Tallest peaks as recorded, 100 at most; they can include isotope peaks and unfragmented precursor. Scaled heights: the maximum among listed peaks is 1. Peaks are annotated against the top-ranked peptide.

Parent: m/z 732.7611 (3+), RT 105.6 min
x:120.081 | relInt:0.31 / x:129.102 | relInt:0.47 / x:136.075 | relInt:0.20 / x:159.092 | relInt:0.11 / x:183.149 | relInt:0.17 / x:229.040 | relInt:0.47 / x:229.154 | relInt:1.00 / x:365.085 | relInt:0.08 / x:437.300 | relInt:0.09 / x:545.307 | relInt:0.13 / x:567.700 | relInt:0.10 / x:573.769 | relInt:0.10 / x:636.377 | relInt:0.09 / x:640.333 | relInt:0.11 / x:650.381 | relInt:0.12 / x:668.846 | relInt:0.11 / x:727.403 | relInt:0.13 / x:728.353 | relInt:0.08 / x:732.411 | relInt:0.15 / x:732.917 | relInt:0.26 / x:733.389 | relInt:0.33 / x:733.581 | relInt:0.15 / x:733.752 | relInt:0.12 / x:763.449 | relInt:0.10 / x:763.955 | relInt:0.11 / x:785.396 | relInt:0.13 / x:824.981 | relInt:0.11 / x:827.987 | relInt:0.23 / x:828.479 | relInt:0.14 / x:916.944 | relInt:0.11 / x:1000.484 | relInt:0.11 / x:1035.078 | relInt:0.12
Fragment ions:
229.15 y(2)
545.31 b(9)^2
650.38 b(11)^2
763.45 b(13)^2
827.99 b(14)^2
120.08 imm F
763.96 b(13)^2 isotope
Candidates: {"KSREIFLSQPILLELEAPL": 0.90}
Modified residues: none
Precursor error: +2.2 ppm
Matched intensity: 33%
Bonds covered: 5 of 18
Precursor neutral mass: 2195.261 Da

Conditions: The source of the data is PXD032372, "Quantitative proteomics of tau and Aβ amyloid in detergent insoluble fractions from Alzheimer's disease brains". Sample origin: Homo sapiens. The sample: material: frontal cortex; clinical group: Alzheimer's disease. Cleaved with Lys-N. For these measurements the instrument was Orbitrap Eclipse and fragmentation was done by HCD.